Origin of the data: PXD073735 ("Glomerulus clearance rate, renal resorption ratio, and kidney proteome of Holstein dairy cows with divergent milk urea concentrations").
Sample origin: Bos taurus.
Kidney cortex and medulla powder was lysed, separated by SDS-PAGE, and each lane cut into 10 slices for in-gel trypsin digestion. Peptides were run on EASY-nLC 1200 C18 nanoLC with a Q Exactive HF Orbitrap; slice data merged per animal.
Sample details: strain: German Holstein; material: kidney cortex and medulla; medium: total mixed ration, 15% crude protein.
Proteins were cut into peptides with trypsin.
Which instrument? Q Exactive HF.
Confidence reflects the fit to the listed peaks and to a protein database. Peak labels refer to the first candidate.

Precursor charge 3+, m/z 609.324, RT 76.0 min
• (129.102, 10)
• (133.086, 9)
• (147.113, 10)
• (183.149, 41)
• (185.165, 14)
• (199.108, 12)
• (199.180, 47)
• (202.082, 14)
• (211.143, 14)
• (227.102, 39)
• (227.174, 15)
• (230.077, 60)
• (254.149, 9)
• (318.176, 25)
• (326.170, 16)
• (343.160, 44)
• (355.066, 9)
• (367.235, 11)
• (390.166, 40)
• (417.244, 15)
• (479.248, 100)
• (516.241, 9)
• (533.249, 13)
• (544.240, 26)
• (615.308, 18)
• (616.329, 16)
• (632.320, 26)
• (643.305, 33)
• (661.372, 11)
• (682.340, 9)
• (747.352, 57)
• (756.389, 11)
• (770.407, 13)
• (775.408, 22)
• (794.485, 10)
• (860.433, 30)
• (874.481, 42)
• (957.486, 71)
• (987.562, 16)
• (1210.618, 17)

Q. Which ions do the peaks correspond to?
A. 147.113 [y1 +K] | 533.249 [y4 +QEE] | 632.320 [y5 +V] | 747.352 [y6 +D] | 860.433 [y7 +L] | 957.486 [y8 +P] | 479.248 [y8++] | 1210.618 [y11 +PGV] | 227.174 [b2 +LL] | 616.329 [b5 +PEY] | 770.407 [b7 +PG] | 129.102 [y1-H2O] | 615.308 [y5-NH3] | 199.180 [a2] | 183.149 [int. LP-CO] | 199.108 [int. PE-CO] | 211.143 [int. LP] | 227.102 [int. PE] | 254.149 [int. PGV] | 326.170 [int. PLD] | 343.160 [int. DVQ] | 367.235 [int. GVPL] | 390.166 [int. PEY] | 544.240 [int. PEYPG] | 643.305 [int. PEYPGV] | 682.340 [int. PLDVQE]

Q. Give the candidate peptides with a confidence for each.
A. LLPEYPGVPLDVQEEK - high, 99%